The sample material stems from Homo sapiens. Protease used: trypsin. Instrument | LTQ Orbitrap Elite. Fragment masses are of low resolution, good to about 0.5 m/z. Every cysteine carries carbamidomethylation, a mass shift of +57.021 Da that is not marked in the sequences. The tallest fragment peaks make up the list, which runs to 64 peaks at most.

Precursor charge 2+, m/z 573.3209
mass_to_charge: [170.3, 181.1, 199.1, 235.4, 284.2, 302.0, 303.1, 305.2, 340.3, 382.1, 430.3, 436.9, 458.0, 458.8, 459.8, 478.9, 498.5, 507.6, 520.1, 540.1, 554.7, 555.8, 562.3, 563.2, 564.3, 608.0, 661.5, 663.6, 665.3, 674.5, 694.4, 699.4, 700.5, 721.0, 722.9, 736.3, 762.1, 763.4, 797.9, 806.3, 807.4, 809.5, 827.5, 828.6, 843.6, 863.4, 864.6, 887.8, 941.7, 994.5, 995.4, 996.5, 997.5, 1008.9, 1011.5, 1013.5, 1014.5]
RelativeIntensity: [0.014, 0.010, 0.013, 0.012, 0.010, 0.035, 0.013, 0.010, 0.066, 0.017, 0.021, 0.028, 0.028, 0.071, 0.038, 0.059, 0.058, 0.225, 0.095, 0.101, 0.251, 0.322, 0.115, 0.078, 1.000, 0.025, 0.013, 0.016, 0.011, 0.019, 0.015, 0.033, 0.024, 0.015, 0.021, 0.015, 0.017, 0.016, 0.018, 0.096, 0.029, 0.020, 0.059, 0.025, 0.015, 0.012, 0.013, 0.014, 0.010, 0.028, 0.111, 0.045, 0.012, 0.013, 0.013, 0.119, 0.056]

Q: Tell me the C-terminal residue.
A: Lysine, i.e. K.

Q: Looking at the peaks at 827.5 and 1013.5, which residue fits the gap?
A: The step is 186.0; tryptophan (W) has residue mass 186.1 and matches it.

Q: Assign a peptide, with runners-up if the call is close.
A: K[+4.0251]WQDEDGK[+4.0251]K[+4.0251]
Assignment confidence: 0.99

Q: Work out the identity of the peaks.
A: {"340.3": "y_3+", "430.3": "b_3-NH3+", "507.6": "y_8++", "562.3": "b_4+", "564.3": "precursor-H2O++", "699.4": "y_6+", "806.3": "b_6+", "807.4": "b_6+ isotope", "827.5": "y_7+", "828.6": "y_7+ isotope", "863.4": "b_7+", "995.4": "b_8+", "1013.5": "y_8+", "1014.5": "y_8+ isotope"}

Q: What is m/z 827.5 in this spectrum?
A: The identity of the m/z 827.5 peak is y_7+: the last 7 residues (QDEDGKK), charge 1+.

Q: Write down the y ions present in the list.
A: y3, y6, y7 and y8.

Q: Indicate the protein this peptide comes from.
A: Large ribosomal subunit protein uL3 (RPL3, P39023), residues 136 to 144.

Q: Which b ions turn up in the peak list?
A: b4, b6, b7 and b8.